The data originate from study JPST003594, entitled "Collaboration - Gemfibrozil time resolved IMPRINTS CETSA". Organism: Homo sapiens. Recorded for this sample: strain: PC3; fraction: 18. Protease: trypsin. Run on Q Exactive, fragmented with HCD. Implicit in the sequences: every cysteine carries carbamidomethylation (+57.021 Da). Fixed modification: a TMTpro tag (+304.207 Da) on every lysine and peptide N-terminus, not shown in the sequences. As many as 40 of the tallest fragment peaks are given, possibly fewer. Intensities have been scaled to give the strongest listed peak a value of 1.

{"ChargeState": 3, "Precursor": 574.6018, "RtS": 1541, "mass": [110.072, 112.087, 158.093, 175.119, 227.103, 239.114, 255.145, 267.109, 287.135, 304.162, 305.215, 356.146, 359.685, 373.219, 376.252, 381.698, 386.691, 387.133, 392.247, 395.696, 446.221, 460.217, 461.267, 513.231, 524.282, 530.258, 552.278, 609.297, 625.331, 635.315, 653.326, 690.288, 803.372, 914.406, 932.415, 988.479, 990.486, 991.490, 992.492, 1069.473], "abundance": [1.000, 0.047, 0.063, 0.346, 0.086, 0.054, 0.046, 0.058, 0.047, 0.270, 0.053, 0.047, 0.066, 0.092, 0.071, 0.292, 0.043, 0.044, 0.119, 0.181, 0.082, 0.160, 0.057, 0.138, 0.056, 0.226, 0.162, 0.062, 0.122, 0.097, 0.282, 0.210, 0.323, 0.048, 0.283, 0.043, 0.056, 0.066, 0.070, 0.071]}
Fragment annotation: 175.119 y1 +R | 304.162 y2 +E | 530.258 y4 +PE | 690.288 y5 +C | 803.372 y6 +L | 932.415 y7 +E | 1069.473 y8 +H | 392.247 b1 +S | 552.278 b2 +C | 653.326 b3 +T | 395.696 b4^2+ +H | 460.217 b5^2+ +E | 158.093 y1-NH3 | 287.135 y2-NH3 | 513.231 y4-NH3 | 914.406 y7-H2O | 635.315 b3-H2O | 386.691 b4-H2O^2+ | 524.282 a2 | 625.331 a3 | 227.103 int PE | 239.114 int TH | 267.109 int HE | 356.146 int PEE | 387.133 int CPE | 110.072 immonium H | 112.087 immonium R-NH3 | 305.215 intact tag
Candidates, best first:
#1 SCTHELCPEER	confident
Chemical formula: C63[13C]7H113N19[15N]2O25S2
Calculated mass: 1720.7833 Da
Mass error: +0.1 ppm
Matched intensity: 82%
Backbone bonds with an ion: 9 of 10
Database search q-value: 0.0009
Protein match: Nck-associated protein 1 (NCKAP1, Q9Y2A7)
Protein positions: 578-588
Observed mass: 1720.784 Da
Residues the ladder does not order: P8-E9